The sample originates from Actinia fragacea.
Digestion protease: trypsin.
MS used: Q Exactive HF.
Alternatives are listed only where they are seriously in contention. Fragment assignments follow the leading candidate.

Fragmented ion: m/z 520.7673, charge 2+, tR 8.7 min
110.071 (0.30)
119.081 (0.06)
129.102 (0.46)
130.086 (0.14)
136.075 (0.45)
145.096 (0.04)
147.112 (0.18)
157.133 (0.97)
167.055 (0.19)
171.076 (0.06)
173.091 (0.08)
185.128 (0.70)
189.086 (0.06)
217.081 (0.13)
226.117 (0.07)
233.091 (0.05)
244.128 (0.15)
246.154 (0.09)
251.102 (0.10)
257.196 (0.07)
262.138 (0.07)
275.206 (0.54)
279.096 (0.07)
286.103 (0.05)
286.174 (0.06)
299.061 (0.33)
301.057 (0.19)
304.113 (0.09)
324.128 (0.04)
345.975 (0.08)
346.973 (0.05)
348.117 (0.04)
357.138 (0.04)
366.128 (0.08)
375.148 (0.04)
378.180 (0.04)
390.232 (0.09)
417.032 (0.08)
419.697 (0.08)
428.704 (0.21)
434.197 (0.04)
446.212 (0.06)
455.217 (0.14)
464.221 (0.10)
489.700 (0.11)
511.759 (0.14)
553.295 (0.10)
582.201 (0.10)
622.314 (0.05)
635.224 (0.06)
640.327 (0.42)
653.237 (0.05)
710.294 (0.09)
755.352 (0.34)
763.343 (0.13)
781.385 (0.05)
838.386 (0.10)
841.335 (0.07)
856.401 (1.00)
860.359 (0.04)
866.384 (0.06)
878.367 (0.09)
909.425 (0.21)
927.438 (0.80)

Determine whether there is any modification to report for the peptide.
None.

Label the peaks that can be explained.
y1 +K 147.112
y2 +K 275.206
y3 +D 390.232
y4 +Y 553.295
y5 +S 640.327
y6 +D 755.352
y6 2+ 378.180
y7 +T 856.401
y7 2+ 428.704
y8 +A 927.438
y8 2+ 464.221
b2 +IA 185.128
b3 +T 286.174
y1-H2O 129.102
y1-NH3 130.086
y2-H2O 257.196
y5-H2O 622.314
y7-H2O 838.386
y7-H2O 2+ 419.697
y8-H2O 909.425
y8-H2O 2+ 455.217
a2 157.133
p-H2O 2+ 511.759
internal-AT-CO 145.096
internal-AT 173.091
internal-TD-CO 189.086
internal-TD 217.081
internal-SY-H2O 233.091
internal-DK 244.128
internal-SY 251.102
internal-YD 279.096
internal-TDS-H2O 286.103
internal-TDS 304.113
internal-DSY-H2O 348.117
internal-DSY 366.128
internal-ATDS 375.148
imm(Y) 136.075

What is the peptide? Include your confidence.
1) IATDSYDKK: very high

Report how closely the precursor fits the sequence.
Theoretical m/z = 520.7666, thus error = +1.4 ppm.

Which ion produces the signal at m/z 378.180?
The peak at m/z 378.180 is the ion y6 2+, which here means the last 6 residues (DSYDKK), charge 2+.

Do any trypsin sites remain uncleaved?
Count: 1. Location: after K8.

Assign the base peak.
The signal at m/z 856.401 corresponds to y7, namely the last 7 residues (TDSYDKK), charge 1+.